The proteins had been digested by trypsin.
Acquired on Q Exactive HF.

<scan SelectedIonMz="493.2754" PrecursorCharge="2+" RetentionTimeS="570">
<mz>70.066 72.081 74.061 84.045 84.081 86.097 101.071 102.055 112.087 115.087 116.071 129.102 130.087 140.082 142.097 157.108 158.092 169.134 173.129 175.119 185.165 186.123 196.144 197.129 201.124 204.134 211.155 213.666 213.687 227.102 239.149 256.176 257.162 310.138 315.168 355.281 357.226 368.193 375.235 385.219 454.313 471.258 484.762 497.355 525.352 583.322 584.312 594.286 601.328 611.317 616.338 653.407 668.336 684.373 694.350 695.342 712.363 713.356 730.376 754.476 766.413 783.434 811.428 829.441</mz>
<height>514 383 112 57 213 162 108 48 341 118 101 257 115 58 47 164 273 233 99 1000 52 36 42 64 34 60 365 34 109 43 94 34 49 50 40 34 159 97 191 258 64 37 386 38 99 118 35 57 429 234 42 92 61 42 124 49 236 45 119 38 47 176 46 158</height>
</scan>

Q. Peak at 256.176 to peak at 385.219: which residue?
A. The residue mass of glutamate (E) is 129.043, which matches the gap of 129.043.

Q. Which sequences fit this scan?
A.
- RVEPETVR (0.99)

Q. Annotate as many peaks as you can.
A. y1 at 175.119, y3 at 375.235, y5 at 601.328, y6 at 730.376, y7 at 829.441, b2 at 256.176, b3 at 385.219, b5 at 611.317, b6 at 712.363, b7 at 811.428, y1-H2O at 157.108, y1-NH3 at 158.092, y2-NH3 at 257.162, y5-H2O at 583.322, b2-NH3 at 239.149, b3-NH3 at 368.193, b5-NH3 at 594.286, b6-H2O at 694.350, b6-NH3 at 695.342, a3 at 357.226, a7 at 783.434, precursor-NH3(2+) at 484.762, internal-TV-CO at 173.129, internal-TV at 201.124, internal-EP at 227.102, P immonium at 70.066, V immonium at 72.081, T immonium at 74.061, E-H2O immonium at 84.045, E immonium at 102.055, R-NH3 immonium at 112.087

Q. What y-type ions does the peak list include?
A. y1, y3, y5, y6 and y7.

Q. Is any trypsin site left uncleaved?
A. Missed sites: 1, after R1.

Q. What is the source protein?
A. Outer membrane protein assembly factor BamA (bamA, A0A1I7NFZ1, Hyphomicrobium facile), residues 52 to 59; number of other genes with the same peptide: 1.

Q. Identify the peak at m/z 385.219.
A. The signal at m/z 385.219 corresponds to b3, namely the first 3 residues (RVE), charge 1+.